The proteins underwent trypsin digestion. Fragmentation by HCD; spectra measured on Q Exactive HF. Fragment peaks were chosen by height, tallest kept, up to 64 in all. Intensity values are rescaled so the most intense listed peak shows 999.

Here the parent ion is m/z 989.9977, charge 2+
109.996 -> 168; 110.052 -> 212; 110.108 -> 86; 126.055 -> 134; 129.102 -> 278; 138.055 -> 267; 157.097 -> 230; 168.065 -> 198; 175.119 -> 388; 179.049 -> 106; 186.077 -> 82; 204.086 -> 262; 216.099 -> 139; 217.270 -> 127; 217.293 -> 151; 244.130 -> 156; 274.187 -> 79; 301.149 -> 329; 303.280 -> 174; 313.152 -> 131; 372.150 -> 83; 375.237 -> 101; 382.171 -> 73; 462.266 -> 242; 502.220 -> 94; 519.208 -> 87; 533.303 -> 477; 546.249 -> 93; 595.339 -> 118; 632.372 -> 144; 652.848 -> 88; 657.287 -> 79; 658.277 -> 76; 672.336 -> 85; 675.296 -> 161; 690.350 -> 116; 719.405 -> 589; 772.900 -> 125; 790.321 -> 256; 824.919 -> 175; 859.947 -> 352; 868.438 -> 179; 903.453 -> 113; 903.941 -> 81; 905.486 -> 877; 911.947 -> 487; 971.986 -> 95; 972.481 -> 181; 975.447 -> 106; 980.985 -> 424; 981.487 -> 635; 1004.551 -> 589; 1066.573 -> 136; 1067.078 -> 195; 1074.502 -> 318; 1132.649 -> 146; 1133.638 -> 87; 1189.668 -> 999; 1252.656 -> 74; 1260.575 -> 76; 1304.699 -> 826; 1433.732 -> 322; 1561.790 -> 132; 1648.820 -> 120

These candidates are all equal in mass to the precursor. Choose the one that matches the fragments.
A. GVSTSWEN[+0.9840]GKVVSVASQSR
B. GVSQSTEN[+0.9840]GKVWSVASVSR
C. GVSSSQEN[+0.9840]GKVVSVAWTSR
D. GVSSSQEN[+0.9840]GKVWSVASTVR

D.

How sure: 0.99
Peak annotations: 1189.668 is y(11), 905.486 is y(8), 1304.699 is y(12), 981.487 is parent-NH3++, 719.405 is y(7), 1004.551 is y(9), 911.947 is y(17)++, 533.303 is y(5), 980.985 is parent-H2O++, 175.119 is y(1), 301.149 is int N[+0.9840]GK, 1433.732 is y(13), 1074.502 is b(11), 129.102 is a(2), 790.321 is b(8), 462.266 is y(4), 157.097 is b(2), 868.438 is y(16)++, 824.919 is y(15)++, 675.296 is b(7), 244.130 is b(3), 1132.649 is y(10), 632.372 is y(6), 216.099 is int SQ, 1561.790 is y(14), 313.152 is b(4)-H2O, 772.900 is y(14)-NH3++, 1648.820 is y(15), 595.339 is y(11)++, 975.447 is b(10), 375.237 is y(3), 546.249 is b(6), 652.848 is y(12)++, 274.187 is y(2), 657.287 is b(7)-H2O, 1260.575 is b(12)